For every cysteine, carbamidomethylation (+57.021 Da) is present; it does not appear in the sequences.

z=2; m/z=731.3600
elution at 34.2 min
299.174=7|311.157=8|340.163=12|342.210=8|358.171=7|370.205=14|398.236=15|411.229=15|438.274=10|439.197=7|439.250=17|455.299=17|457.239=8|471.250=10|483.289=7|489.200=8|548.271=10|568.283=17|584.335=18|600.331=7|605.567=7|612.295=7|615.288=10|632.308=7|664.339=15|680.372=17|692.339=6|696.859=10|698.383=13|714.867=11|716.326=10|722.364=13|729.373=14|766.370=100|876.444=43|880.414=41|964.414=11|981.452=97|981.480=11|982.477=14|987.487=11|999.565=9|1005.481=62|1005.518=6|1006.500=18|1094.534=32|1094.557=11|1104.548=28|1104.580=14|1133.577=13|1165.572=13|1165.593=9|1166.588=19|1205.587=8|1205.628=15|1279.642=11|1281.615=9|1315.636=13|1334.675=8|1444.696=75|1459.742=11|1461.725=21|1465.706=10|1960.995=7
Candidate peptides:
1) AGQTVEFETTPGPK | very strong
Mods: none; Calculated mass: 1460.7147 Da; Precursor mass error: -6.3 ppm; Matched intensity: 23%; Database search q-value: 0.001; Neutral mass: 1460.705 Da; Order taken from the database: A1-Q3, P11-K14
Fragment annotation: 1005.48 is y9, 876.44 is y8, 1104.55 is y10, 398.24 is y4, 729.37 is y7, 1315.64 is y12-H2O, 722.36 is p-H2O^2, 340.16 is b4-H2O, 987.49 is y9-H2O, 716.33 is b7-NH3, 1205.59 is y11, 457.24 is b5, 600.33 is y6, 358.17 is b4

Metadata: The proteins had been digested by trypsin. The spectra were recorded on timsTOF Pro.